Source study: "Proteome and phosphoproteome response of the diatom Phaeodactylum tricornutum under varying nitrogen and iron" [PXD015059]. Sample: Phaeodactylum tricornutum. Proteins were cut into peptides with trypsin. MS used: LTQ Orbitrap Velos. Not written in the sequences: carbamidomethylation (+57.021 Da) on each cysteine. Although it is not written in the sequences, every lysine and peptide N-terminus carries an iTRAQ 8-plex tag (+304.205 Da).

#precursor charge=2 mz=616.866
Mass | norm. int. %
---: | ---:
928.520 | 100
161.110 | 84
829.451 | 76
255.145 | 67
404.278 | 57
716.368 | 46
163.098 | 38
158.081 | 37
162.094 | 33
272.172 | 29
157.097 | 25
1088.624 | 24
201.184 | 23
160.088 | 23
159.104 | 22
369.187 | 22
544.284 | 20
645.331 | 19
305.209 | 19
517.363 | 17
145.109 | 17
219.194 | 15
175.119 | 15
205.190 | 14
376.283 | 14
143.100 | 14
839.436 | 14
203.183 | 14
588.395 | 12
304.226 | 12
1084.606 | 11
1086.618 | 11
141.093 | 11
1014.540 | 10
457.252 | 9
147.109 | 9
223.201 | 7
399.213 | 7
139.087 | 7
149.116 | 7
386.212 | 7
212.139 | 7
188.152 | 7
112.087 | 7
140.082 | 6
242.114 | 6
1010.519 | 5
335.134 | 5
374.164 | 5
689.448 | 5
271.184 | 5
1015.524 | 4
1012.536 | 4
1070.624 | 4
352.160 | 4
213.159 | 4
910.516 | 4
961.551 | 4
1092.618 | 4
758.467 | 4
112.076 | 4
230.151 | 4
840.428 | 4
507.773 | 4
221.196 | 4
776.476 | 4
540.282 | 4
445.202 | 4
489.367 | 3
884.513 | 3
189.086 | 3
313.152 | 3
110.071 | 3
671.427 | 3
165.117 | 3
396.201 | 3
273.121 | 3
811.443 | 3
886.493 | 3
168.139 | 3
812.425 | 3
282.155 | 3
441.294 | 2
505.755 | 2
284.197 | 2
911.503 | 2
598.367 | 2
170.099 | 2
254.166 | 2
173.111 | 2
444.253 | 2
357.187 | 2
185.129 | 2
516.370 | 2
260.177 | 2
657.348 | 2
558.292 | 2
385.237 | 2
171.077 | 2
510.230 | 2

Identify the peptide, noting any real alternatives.
VLATSANPR - very high, 99%

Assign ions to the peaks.
112.087: imm. R-NH3
175.119: y1
255.145: y2-NH3
272.172: y2
273.121: int SAN
369.187: y3-NH3
374.164: int TSAN
376.283: a1
386.212: y3
404.278: b1
457.252: y4
489.367: a2
517.363: b2
544.284: y5
588.395: b3
645.331: y6
671.427: b4-H2O
689.448: b4
716.368: y7
758.467: b5-H2O
776.476: b5
811.443: y8-H2O
812.425: y8-NH3
829.451: y8
961.551: b7

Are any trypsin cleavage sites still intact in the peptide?
No.

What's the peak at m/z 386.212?
The ion y3 accounts for m/z 386.212: the last 3 residues (NPR), charge 1+.